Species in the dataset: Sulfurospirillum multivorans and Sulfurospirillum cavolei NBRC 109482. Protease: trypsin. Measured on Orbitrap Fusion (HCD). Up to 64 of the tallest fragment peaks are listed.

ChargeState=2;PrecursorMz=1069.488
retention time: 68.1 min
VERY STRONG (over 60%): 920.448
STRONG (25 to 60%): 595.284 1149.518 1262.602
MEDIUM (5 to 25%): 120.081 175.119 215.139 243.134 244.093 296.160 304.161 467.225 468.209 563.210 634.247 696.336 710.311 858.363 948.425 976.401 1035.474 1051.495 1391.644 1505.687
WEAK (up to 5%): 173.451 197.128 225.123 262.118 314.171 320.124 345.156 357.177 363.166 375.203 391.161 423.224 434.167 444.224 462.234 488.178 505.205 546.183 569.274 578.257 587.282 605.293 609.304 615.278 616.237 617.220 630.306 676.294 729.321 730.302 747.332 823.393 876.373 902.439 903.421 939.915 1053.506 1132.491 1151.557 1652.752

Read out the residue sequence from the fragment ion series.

In neutral form, the 2+ precursor at m/z 1069.488 has a mass of 2136.961 Da.

Reading the y ions from the C-terminus, with water plus a proton (19.018) as the start:
y1 175.119: +156.101 = R
y2 304.161: +129.042 = E
y3 467.225: +163.064 = Y
y4 595.284: +128.059 = Q
y5 710.311: +115.027 = D
y6 823.393: +113.082 = L/I
y7 920.448: +97.055 = P
y8 1035.474: +115.026 = D
y9 1149.518: +114.044 = N
y10 1262.602: +113.084 = L/I
y11 1391.644: +129.042 = E
y12 1505.687: +114.043 = N
y13 1652.752: +147.065 = F
The gap from the last y ion to the whole peptide (MH+) is 485.22, which corresponds to residues not identified by this step

Here is the b series, read from the N-terminus and starting from a proton (1.007):
b2 243.134: +242.127 = perhaps E + L/I, or K + N (order unknown)
b3 314.171: +71.037 = A
b 747.332: +433.161 = residues not identified by this step
b 876.373: +129.041 = E

Across the two ladders, b 314.171 to the complement of y 1652.752: 172.05 = perhaps D + G (order unknown)

These steps get as far as {242.127}A{172.05}FNELNDPLDQYER, leaving the gaps open. I and L are not distinguished.

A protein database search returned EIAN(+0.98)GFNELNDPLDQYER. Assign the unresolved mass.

242.127 = EI (calculated 242.127)
172.05 = N(+0.98)G (calculated 172.048)
Total: 2136.960 Da calculated, 2136.961 Da from the precursor.

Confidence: near certain, 98%
Ion assignments: 120.081 immonium F | 175.119 y1 | 215.139 a2 | 225.123 b2-H2O | 243.134 b2 | 244.093 internal NE | 262.118 internal FN | 296.160 b3-H2O | 304.161 y2 | 314.171 b3 | 320.124 internal N(+0.98)GF | 357.177 internal NEL | 391.161 internal FNE | 434.167 internal N(+0.98)GFN | 467.225 y3 | 468.209 b5-H2O | 578.257 y4-NH3 | 595.284 y4 | 615.278 b6-H2O | 710.311 y5 | 729.321 b7-H2O | 730.302 b7-NH3 | 747.332 b7 | 823.393 y6 | 858.363 b8-H2O | 876.373 b8 | 902.439 y7-H2O | 903.421 y7-NH3 | 920.448 y7 | 939.915 y16-NH3++ | 948.425 y16++ | 1035.474 y8 | 1132.491 y9-NH3 | 1149.518 y9 | 1262.602 y10 | 1391.644 y11 | 1505.687 y12 | 1652.752 y13